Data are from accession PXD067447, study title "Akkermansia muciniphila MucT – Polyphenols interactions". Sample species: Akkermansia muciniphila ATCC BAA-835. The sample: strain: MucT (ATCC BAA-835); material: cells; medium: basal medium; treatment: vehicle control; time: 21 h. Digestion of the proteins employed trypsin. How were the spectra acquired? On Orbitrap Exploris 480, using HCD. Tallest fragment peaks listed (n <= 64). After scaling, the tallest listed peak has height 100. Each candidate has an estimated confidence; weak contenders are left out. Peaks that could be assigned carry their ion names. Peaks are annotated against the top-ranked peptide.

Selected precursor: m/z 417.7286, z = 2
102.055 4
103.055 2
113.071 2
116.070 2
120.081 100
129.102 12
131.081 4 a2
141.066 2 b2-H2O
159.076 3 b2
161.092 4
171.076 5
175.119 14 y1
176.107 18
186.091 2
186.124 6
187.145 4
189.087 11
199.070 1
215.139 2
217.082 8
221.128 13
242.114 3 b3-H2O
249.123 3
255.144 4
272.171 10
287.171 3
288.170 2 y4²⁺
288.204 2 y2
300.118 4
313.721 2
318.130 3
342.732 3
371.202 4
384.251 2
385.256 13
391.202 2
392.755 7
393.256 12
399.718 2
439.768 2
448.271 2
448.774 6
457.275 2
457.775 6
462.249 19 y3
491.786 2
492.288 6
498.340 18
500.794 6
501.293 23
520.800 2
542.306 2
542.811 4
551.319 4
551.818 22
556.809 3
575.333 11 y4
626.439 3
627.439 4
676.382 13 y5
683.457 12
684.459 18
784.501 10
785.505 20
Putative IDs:
  GTTLC(+71.04)LR (prob. 40%)